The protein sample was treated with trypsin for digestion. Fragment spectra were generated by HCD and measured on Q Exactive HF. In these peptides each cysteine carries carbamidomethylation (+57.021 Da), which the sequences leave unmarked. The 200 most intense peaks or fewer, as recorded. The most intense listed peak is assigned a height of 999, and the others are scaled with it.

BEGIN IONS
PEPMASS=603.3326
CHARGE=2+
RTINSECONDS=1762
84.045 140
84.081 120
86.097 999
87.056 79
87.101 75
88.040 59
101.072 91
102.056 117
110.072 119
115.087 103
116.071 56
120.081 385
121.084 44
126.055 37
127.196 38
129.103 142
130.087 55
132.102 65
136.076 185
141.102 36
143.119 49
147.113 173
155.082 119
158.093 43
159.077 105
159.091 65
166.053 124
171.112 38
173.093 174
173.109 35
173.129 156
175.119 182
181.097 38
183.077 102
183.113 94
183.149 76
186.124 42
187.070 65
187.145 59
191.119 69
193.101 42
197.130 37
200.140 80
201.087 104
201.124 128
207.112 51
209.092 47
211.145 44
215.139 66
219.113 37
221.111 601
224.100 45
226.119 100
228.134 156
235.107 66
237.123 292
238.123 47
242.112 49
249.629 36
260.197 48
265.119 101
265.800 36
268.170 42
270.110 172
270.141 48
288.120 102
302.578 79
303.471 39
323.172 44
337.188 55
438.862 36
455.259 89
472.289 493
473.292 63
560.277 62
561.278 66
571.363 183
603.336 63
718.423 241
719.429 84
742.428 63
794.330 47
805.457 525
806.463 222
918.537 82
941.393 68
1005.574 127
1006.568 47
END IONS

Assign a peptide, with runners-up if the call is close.
  EASLSFVPLSR, very high

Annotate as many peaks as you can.
84.045 → E-H2O immonium
86.097 → L/I immonium
87.101 → L/I immonium 13C
102.056 → a1
120.081 → F immonium
121.084 → F immonium 13C
158.093 → y1-NH3
159.077 → int(AS)
173.093 → a2
173.129 → int(SL-CO)
175.119 → y1
183.077 → b2-H2O
183.113 → int(SL-H2O)
183.149 → int(PL-CO)
197.130 → int(VP)
201.087 → b2
201.124 → int(SL)
207.112 → int(SF-CO)
211.145 → int(PL)
235.107 → int(SF)
270.110 → b3-H2O
288.120 → b3
455.259 → y4-NH3
472.289 → y4
473.292 → y4 13C
571.363 → y5
718.423 → y6
719.429 → y6 13C
805.457 → y7
806.463 → y7 13C
918.537 → y8
1005.574 → y9

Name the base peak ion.
The signal at m/z 86.097 corresponds to L/I immonium, namely the immonium ion of leucine or isoleucine.

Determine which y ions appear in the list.
y1, y4, y5, y6, y7, y8 and y9.

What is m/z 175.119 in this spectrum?
You are looking at y1 at m/z 175.119, which corresponds to the last residue (R), charge 1+.

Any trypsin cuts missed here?
Missed sites: 0.